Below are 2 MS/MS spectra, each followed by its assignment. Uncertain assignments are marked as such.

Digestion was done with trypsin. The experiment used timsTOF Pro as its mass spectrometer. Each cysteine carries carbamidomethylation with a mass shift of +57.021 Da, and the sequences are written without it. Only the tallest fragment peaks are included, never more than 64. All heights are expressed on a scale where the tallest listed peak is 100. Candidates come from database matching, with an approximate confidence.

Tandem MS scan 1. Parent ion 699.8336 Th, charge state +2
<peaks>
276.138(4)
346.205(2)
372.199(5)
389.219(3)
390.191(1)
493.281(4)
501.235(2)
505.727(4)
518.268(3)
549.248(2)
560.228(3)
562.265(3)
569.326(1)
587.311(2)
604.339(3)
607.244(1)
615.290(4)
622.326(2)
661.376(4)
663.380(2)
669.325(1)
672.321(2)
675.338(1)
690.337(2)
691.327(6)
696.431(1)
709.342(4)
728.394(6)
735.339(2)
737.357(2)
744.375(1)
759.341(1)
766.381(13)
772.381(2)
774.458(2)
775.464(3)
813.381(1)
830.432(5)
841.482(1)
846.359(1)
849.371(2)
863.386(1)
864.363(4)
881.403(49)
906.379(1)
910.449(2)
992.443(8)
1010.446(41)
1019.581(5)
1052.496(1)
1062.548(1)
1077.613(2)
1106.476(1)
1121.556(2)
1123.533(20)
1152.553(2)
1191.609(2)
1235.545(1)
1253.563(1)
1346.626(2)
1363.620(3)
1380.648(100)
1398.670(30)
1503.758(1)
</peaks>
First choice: QFIEN(deam)GSEFAQK
Chance of being right: 99%
Ions assigned: 276.138 [b2] | 346.205 [y3] | 372.199 [b3-NH3] | 389.219 [b3] | 493.281 [y4] | 501.235 [b4-NH3] | 505.727 [y9++] | 518.268 [b4] | 562.265 [y10++] | 622.326 [y5] | 691.327 [parent-NH3++] | 709.342 [y6] | 759.341 [b7-H2O] | 766.381 [y7] | 863.386 [y8-H2O] | 864.363 [y8-NH3] | 881.403 [y8] | 906.379 [b8] | 992.443 [y9-H2O] | 1010.446 [y9] | 1106.476 [b10-H2O] | 1123.533 [y10] | 1235.545 [b11-NH3] | 1253.563 [y11-NH3]

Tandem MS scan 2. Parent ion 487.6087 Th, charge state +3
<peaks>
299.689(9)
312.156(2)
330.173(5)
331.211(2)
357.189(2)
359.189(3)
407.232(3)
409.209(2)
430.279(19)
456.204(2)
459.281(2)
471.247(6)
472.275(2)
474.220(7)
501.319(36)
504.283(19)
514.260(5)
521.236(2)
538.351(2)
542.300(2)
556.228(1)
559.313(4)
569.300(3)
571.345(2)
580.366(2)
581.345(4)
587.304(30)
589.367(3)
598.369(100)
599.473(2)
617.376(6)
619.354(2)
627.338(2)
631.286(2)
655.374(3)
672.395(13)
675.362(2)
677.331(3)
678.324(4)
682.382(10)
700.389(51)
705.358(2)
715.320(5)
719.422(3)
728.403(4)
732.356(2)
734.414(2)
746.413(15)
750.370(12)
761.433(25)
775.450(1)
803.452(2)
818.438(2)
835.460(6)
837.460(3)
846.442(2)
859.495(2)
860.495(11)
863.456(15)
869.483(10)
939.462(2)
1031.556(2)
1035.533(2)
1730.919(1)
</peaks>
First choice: FVEKLEPIGAAASK via the M+1 peak
Chance of being right: 25%
Ions assigned: 359.189 [y4-NH3] | 504.283 [b4] | 589.367 [a5] | 617.376 [b5] | 728.403 [b6-H2O] | 746.413 [b6]